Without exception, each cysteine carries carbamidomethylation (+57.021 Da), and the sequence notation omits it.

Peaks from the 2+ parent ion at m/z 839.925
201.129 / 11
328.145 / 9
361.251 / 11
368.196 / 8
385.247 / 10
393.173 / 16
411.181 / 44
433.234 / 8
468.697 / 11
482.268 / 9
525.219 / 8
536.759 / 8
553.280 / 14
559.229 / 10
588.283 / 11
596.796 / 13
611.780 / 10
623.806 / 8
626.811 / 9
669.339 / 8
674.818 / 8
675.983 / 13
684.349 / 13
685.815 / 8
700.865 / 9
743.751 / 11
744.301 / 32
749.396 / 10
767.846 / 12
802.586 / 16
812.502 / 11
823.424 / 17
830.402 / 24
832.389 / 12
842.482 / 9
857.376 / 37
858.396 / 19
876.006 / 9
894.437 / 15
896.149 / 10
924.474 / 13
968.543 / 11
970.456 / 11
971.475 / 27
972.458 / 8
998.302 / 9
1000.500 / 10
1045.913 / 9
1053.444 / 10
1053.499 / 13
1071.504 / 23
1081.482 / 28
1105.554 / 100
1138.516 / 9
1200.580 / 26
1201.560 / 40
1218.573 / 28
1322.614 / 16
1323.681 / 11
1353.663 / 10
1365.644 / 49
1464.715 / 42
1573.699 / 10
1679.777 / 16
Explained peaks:
674.818,b11-NH3++
744.301,b6+
749.396,y13-H2O++
857.376,b7+
970.456,b8+
1053.499,b9-H2O+
1071.504,b9+
1200.580,b10-H2O+
1201.560,b10-NH3+
1218.573,b10+
1365.644,b11+
1464.715,b12+
What it could be:
1) YAQDEHLITFFVPV	high, 99%
Modifications: none
Chemical formula: C81H115N17O22
Theoretical neutral mass: 1677.8403 Da
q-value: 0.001
Protein match: U5 small nuclear ribonucleoprotein 200 kDa helicase (Snrnp200, Q6P4T2)
Protein's organism: Mus musculus
Precursor neutral mass: 1677.835 Da
Residues the ladder does not order: Y1-H6, P13-V14

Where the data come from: Material from Mus musculus was analysed. Sample conditions: material: sperm from caudal epididymis; time: 8 weeks old; multiplexed genotypes: Tmem232 knockout and wild type. Peptides were produced with trypsin as the protease. Spectra from timsTOF Pro. Processing: isotope clusters collapsed and converted to charge 1; other peaks left as measured.